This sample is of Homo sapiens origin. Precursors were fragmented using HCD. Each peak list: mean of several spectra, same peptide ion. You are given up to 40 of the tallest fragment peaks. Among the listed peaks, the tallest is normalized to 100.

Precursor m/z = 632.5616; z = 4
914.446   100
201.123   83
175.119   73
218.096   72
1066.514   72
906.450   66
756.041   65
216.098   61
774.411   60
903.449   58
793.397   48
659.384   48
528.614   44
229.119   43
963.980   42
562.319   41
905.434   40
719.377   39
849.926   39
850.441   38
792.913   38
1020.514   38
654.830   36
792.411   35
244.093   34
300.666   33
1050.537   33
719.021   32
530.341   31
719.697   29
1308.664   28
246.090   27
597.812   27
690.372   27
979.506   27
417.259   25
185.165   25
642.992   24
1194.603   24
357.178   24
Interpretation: GNMQGLVEDFKNKYEDEINKR [99%]
Modified residues: none
Elemental formula: C108H171N31O37S
Calculated mass: 2526.2173 Da
Bonds covered: 14 of 20
Organism: Homo sapiens
Residues whose order the peaks leave open: G1-G5, F10-K11, N19-K20
Peak labels: 914.446 (y14²⁺); 201.123 (int. VE-CO); 175.119 (y1); 218.096 (int. NM-CO); 1066.514 (y8); 774.411 (y6); 903.449 (y7); 659.384 (y5); 528.614 (y12³⁺); 229.119 (int. VE); 963.980 (y15²⁺); 905.434 (y14-H2O²⁺); 849.926 (y13²⁺); 850.441 (y13²⁺ M+1); 792.913 (y12²⁺ M+1); 1020.514 (y16²⁺); 654.830 (y10²⁺); 792.411 (y12²⁺); 530.341 (y4); 1308.664 (y10); 246.090 (int. NM); 597.812 (y9²⁺); 417.259 (y3); 642.992 (y15³⁺); 1194.603 (y9); 357.178 (int. EIN)